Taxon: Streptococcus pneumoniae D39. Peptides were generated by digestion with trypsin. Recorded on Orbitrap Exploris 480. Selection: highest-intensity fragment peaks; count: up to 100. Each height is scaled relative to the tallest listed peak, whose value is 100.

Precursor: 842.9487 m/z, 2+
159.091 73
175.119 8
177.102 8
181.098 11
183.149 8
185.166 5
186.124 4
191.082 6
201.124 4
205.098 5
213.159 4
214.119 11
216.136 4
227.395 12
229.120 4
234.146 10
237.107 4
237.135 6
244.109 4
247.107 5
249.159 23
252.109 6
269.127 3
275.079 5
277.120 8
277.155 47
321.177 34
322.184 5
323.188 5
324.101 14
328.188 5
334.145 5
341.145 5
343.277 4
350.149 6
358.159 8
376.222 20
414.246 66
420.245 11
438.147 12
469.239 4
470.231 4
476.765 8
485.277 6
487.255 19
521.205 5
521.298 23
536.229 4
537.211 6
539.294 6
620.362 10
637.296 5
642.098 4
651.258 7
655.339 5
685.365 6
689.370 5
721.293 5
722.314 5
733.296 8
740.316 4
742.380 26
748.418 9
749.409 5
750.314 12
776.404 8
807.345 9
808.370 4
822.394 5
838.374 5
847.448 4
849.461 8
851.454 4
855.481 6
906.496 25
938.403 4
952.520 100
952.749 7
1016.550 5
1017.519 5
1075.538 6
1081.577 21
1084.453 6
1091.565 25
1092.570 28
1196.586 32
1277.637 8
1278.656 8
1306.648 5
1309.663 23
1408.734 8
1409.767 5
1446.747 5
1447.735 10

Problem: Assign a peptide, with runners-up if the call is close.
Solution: LYVLDEPIGGVDPAAR, 99%

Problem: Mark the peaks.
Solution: 175.119 is y1, 214.119 is internal GGV, 249.159 is a2, 277.155 is b2, 328.188 is internal VLD, 358.159 is internal LDE, 376.222 is b3, 414.246 is y4, 476.765 is y10^2, 655.339 is y13^2, 685.365 is y7, 742.380 is y8, 855.481 is y9, 952.520 is y10, 1081.577 is y11, 1196.586 is y12, 1309.663 is y13, 1408.734 is y14

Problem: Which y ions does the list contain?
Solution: y1, y4, y7, y8, y9, y10, y11, y12, y13 and y14.

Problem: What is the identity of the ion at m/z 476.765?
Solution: The peak at m/z 476.765 is assigned to y10^2, which represents the last 10 residues (PIGGVDPAAR), charge 2+.

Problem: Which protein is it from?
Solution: ABC transporter, ATP-binding protein (SPD_1525, A0A0H2ZN68), residues 147 to 162.